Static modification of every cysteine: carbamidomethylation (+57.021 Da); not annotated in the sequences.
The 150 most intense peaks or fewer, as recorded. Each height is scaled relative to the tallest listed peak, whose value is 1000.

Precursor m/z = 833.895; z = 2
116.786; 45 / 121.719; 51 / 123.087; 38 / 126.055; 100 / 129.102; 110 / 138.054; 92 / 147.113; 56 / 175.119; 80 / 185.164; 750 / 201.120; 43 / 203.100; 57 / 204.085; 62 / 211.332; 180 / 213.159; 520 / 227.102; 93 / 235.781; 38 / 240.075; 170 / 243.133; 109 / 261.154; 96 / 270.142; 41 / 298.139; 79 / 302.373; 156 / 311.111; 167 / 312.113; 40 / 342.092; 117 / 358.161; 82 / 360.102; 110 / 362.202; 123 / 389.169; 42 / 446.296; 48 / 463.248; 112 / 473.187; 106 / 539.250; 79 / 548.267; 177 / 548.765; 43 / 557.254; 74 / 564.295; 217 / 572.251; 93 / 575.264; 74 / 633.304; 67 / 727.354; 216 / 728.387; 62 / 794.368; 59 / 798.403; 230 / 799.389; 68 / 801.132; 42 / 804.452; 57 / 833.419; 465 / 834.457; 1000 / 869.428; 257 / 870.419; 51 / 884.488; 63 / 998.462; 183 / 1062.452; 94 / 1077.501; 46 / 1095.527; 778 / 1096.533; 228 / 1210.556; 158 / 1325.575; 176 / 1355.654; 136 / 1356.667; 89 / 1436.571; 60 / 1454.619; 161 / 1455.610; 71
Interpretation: VLEDDPEAAYTTTGGK - almost certain
Chemical formula: C71H111N17O29
Explained intensity: 59%
Backbone bonds with an ion: 13 of 15
Measured neutral mass: 1665.775 Da
Stretches of unproven order: V1-L2
Matched peaks:
129.10 → y1-H2O
147.11 → y1
185.16 → a2
203.10 → int. TT
213.16 → b2
227.10 → int. PE
243.13 → int. LE
261.15 → y3
298.14 → int. PEA
342.09 → int. EDD-H2O
358.16 → int. LED
360.10 → int. EDD
362.20 → y4
463.25 → y5
473.19 → int. LEDD
548.27 → y11 2+
548.77 → y11 2+ 13C
564.30 → y6
572.25 → b5
727.35 → y7
798.40 → y8
869.43 → y9
870.42 → y9 13C
998.46 → y10
1077.50 → y11-H2O
1095.53 → y11
1096.53 → y11 13C
1210.56 → y12
1325.58 → y13
1454.62 → y14
1455.61 → y14 13C

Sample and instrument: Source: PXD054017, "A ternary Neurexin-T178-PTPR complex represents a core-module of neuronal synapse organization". Organisms in this study: Mus musculus and Rattus norvegicus. Recorded for this sample: material: brain membrane fraction; treatment: none (input membranes); method: Q Exactive HF-X, HCD top25. Peptides were produced with trypsin as the protease. Spectra were acquired by HCD fragmentation.